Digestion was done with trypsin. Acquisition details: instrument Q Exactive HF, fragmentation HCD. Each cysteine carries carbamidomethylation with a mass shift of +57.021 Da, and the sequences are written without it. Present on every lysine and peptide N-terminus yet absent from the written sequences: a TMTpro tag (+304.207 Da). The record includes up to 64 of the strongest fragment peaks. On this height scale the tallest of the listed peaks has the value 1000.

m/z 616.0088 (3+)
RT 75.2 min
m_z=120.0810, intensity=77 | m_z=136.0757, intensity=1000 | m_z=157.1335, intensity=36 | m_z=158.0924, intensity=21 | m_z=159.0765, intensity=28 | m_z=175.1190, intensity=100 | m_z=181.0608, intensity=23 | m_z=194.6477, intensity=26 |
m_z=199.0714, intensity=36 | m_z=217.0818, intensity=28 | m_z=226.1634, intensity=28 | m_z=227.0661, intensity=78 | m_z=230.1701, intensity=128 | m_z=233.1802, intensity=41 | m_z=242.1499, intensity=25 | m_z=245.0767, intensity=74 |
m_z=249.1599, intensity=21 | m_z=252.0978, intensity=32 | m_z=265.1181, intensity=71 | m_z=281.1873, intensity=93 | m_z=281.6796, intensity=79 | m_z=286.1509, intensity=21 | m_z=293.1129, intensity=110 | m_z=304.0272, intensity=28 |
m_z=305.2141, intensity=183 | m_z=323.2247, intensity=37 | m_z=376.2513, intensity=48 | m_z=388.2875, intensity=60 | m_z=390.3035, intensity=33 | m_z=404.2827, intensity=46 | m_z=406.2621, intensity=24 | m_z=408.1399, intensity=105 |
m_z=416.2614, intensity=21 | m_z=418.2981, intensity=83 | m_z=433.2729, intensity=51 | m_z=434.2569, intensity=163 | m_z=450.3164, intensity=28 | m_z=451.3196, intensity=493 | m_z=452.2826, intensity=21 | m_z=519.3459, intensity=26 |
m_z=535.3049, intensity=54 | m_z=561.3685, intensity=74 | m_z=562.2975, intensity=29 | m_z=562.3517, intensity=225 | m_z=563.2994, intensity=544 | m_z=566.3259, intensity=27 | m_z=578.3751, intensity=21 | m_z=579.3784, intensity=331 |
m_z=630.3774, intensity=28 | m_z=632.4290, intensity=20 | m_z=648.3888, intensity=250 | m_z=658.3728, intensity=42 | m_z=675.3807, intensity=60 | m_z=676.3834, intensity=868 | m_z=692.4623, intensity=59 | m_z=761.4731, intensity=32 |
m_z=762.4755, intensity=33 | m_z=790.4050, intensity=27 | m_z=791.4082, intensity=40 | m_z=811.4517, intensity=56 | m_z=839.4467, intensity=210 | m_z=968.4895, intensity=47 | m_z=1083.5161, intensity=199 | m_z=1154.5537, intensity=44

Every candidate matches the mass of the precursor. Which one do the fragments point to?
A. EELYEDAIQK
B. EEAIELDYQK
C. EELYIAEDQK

A, EELYEDAIQK.

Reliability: confident, 99%
Fragment assignments: 451.3196 y1, 226.1634 y1(2+), 579.3784 y2, 692.4623 y3, 434.2569 b1, 563.2994 b2, 676.3834 b3, 839.4467 b4, 968.4895 b5, 1083.5161 b6, 1154.5537 b7, 561.3685 y2-18, 562.3517 y2-17, 281.6796 y2-17(2+), 658.3728 b3-18, 406.2621 a1, 535.3049 a2, 648.3888 a3, 811.4517 a4, 217.0818 int. ED-28, 227.0661 int. ED-18, 242.1499 int. IQ, 245.0767 int. ED, 265.1181 int. YE-28, 293.1129 int. YE, 408.1399 int. YED, 136.0757 imm. Y, 305.2141 intact tag